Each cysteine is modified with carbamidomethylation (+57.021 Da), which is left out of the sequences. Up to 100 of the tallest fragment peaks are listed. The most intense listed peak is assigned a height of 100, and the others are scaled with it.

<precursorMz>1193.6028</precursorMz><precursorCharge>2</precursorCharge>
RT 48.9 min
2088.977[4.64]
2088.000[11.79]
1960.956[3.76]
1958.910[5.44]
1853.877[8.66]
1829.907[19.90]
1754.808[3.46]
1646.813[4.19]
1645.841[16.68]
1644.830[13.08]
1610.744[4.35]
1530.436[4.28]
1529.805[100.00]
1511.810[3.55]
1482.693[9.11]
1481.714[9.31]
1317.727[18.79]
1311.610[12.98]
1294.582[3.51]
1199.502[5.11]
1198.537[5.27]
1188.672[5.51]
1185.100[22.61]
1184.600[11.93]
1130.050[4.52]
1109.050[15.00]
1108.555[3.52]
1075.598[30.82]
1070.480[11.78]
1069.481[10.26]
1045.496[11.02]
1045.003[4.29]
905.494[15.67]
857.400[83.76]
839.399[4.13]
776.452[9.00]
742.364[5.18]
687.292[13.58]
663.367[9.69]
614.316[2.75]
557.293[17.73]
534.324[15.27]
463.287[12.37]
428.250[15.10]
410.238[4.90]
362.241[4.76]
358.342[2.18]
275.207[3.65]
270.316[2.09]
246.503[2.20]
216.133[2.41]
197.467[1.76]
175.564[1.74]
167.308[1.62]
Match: AVKEEGQDPDEIGIELEATSKK 99%
Molecular formula: C101H168N26O40; Calculated mass: 2385.1911 Da; Matched intensity: 80%; Bonds covered: 17 of 21; Protein match: Scaffold attachment factor B2 (SAFB2, Q14151); Neutral mass: 2385.191 Da; Residues whose order the peaks leave open: A1-V2, P9-D10, G13-I14
Labelled peaks: 1529.81 y14, 857.40 b8, 1075.60 y10, 1185.10 p-NH3²⁺, 1829.91 y17, 1317.73 y12, 557.29 b5, 1645.84 y15 isotope, 905.49 y8, 534.32 y5, 428.25 b4, 1644.83 y15, 1311.61 b12, 463.29 y4, 1184.60 p-H2O²⁺, 2088.00 y19, 1070.48 b10 isotope, 1069.48 b10, 663.37 y6, 1481.71 b14, 776.45 y7, 1188.67 y11, 410.24 b4-H2O, 362.24 y3, 1610.74 b15, 275.21 y2, 1108.56 y20²⁺, 1294.58 b12-NH3, 614.32 b6, 216.13 internal-SK

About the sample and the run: The sample was prepared from Homo sapiens. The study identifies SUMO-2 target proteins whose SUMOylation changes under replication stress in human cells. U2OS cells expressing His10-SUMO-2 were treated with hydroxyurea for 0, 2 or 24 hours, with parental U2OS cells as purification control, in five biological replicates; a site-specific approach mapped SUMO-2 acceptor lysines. Conditions of this sample: strain: U2OS; treatment: untreated; time: 0 h; extract: His10-SUMO-2 conjugate purification (denaturing). The protein sample was treated with trypsin for digestion. The peptide ions were fragmented by HCD.